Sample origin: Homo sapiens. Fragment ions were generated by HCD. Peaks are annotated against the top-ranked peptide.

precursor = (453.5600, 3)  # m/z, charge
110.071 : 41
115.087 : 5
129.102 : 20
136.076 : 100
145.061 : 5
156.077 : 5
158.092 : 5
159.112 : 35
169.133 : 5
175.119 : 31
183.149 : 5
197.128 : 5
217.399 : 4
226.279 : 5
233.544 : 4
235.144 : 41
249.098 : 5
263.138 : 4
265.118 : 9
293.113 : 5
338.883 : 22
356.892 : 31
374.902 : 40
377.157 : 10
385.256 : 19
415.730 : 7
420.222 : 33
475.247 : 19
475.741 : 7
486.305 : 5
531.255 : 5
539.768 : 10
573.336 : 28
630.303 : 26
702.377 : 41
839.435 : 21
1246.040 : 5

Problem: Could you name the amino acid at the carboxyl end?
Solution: R = arginine.

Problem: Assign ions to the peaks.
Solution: 175.119 = y1; 385.256 = y3; 486.305 = y4; 573.336 = y5; 702.377 = y6; 839.435 = y7; 420.222 = y7++; 630.303 = y10++; 263.138 = b2; 158.092 = y1-NH3; 475.247 = y8-H2O++; 475.741 = y8-NH3++; 539.768 = y9-H2O++; 235.144 = a2; 265.118 = int YE-CO; 293.113 = int YE; 110.071 = Imm-H; 136.076 = Imm-Y

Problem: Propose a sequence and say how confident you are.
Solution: VYEQHESTPLR
Probability correct: 0.99
Alternative assignments: none